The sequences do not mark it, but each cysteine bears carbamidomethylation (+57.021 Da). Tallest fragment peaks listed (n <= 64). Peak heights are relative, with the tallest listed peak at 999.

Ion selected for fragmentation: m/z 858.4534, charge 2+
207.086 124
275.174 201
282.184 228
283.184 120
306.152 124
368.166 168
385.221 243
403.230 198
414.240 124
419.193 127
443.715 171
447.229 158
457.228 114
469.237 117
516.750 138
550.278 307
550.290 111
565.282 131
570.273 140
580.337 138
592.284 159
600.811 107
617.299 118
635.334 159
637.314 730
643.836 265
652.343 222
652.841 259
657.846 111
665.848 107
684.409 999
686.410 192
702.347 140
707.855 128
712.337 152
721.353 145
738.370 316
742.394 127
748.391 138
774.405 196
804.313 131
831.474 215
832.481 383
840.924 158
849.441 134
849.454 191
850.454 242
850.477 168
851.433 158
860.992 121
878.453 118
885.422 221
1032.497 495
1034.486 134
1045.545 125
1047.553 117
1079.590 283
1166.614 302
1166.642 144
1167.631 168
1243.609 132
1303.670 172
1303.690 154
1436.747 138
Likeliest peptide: PALMHSTFFPALQGAK
Estimated confidence: 0.99
Could also be: none
Monoisotopic mass: 1714.8865 Da
Matched intensity: 50%
Backbone bonds with an ion: 11 of 15
Order not fixed by the main ion series: P1-A2, A11-L12, G14-K16
What each peak is: 275.17 y(3) | 403.23 y(4) | 684.41 y(7) | 831.47 y(8) | 1079.59 y(10) | 1166.61 y(11) | 1303.67 y(12) | 652.34 y(12)²⁺ | 774.41 y(14)²⁺ | 282.18 b(3) | 550.28 b(5) | 637.31 b(6) | 738.37 b(7) | 885.42 b(8) | 1032.50 b(9) | 516.75 b(9)²⁺ | 565.28 b(10)²⁺ | 385.22 y(4)-H2O | 643.84 y(12)-NH3²⁺ | 849.44 parent-H2O²⁺ | 652.84 y(12)²⁺ M+1

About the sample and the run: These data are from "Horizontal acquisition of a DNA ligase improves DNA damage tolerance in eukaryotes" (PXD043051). The sample was sourced from Adineta vaga. The sample: material: whole animal soluble protein extract. Digestion protease: trypsin. Spectra from timsTOF Pro.